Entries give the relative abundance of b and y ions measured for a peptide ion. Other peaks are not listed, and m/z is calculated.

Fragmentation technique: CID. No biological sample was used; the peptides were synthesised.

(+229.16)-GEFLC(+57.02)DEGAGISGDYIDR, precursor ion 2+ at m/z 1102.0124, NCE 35
Masse 1913.879, Int. 2 (b16)
Masse 1800.795, Int. 3 (b15)
Masse 1787.791, Int. 6 (y16)
Masse 1640.722, Int. 7 (y15)
Masse 1637.731, Int. 35 (b14)
Masse 1527.638, Int. 10 (y14)
Masse 1522.704, Int. 2 (b13)
Masse 1465.683, Int. 5 (b12)
Masse 1378.651, Int. 14 (b11)
Masse 1367.607, Int. 9 (y13)
Masse 1265.567, Int. 14 (b10)
Masse 1252.580, Int. 63 (y12)
Masse 1208.546, Int. 15 (b9)
Masse 1137.508, Int. 8 (b8)
Masse 1123.538, Int. 30 (y11)
Masse 1080.487, Int. 26 (b7)
Masse 1066.516, Int. 5 (y10)
Masse 995.479, Int. 14 (y9)
Masse 951.444, Int. 100 (b6)
Masse 938.458, Int. 3 (y8)
Masse 836.417, Int. 10 (b5)
Masse 825.374, Int. 14 (y7)
Masse 738.342, Int. 5 (y6)
Masse 681.320, Int. 2 (y5)
Masse 676.387, Int. 16 (b4)
Masse 566.293, Int. 48 (y4)
Masse 563.303, Int. 14 (b3)
Masse 416.234, Int. 12 (b2)

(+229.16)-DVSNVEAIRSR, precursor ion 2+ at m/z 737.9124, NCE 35
Masse 1300.706, Int. 7 (b10)
Masse 1213.674, Int. 4 (b9)
Masse 1130.628, Int. 19 (y10)
Masse 1057.573, Int. 7 (b8)
Masse 1031.559, Int. 5 (y9)
Masse 944.527, Int. 12 (y8)
Masse 873.452, Int. 30 (b6)
Masse 830.484, Int. 4 (y7)
Masse 744.409, Int. 7 (b5)
Masse 731.416, Int. 3 (y6)
Masse 650.857, Int. 25 (b10++)
Masse 645.341, Int. 14 (b4)
Masse 607.341, Int. 14 (b9++)
Masse 602.373, Int. 19 (y5)
Masse 565.817, Int. 100 (y10++)
Masse 531.298, Int. 5 (b3)
Masse 516.283, Int. 3 (y9++)
Masse 444.266, Int. 5 (b2)
Masse 418.252, Int. 1 (y3)
Masse 415.746, Int. 3 (y7++)
Masse 345.197, Int. 26 (b1)
Masse 301.690, Int. 3 (y5++)
Masse 262.151, Int. 3 (y2)

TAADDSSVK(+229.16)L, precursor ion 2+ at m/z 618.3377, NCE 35
Masse 1063.583, Int. 5 (y8)
Masse 992.546, Int. 8 (y7)
Masse 877.519, Int. 9 (y6)
Masse 762.492, Int. 14 (y5)
Masse 747.316, Int. 19 (b8)
Masse 675.460, Int. 17 (y4)
Masse 648.247, Int. 5 (b7)
Masse 588.428, Int. 28 (y3)
Masse 567.814, Int. 2 (y9++)
Masse 561.215, Int. 15 (b6)
Masse 552.790, Int. 100 (b9++)
Masse 532.295, Int. 21 (y8++)
Masse 496.777, Int. 7 (y7++)
Masse 489.360, Int. 65 (y2)
Masse 474.183, Int. 11 (b5)
Masse 439.263, Int. 2 (y6++)
Masse 359.156, Int. 7 (b4)
Masse 244.129, Int. 3 (b3)